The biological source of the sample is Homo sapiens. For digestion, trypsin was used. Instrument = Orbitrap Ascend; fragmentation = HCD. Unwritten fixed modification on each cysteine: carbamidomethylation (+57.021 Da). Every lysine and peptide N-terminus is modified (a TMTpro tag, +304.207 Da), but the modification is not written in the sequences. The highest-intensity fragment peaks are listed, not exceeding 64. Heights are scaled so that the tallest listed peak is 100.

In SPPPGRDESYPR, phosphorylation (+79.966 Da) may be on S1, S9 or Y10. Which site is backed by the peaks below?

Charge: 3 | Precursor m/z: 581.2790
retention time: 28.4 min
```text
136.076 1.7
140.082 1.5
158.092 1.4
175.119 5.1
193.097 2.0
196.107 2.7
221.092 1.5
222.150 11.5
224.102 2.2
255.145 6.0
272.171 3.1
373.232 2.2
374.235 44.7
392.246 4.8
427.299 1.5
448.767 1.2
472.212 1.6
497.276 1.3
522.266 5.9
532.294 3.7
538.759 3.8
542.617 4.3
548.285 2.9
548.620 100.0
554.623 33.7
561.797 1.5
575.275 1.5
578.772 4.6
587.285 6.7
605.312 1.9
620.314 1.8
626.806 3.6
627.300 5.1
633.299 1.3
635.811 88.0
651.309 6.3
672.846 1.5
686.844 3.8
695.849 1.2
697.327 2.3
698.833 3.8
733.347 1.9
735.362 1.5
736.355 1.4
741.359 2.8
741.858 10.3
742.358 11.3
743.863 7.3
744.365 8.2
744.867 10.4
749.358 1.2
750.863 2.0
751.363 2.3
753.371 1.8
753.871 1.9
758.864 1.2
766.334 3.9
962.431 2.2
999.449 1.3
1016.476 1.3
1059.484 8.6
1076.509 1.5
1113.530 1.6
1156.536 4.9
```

Site: S1. Peptide: S[Phospho]PPPGRDESYPR. The evidence from y10^2 at 587.285, y11^2 at 635.811 and y5 at 651.309 fits S1 and not S9. Modification at S1 explains y10^2 at 587.285, y11^2 at 635.811 and y5 at 651.309; modification at Y10 does not.

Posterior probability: 99%
Peak annotations: 548.620 -> prec-H3PO4^3, 635.811 -> y11^2, 1059.484 -> y9-NH3, 587.285 -> y10^2, 651.309 -> y5, 255.145 -> y2-NH3, 522.266 -> y4, 175.119 -> y1, 627.300 -> y11-NH3^2, 1156.536 -> y10-NH3, 578.772 -> y10-NH3^2, 766.334 -> y6, 538.759 -> y9^2, 686.844 -> b10-H3PO4^2, 626.806 -> y11-H2O^2, 272.171 -> y2, 962.431 -> y8-NH3, 605.312 -> b9-H3PO4^2, 620.314 -> int. PPPGRD, 136.076 -> immonium Y, 472.212 -> b1, 575.275 -> prec-H2O^3, 561.797 -> b8-H3PO4^2, 1076.509 -> y9, 158.092 -> y1-NH3, 497.276 -> b7-H3PO4^2, 633.299 -> y5-H2O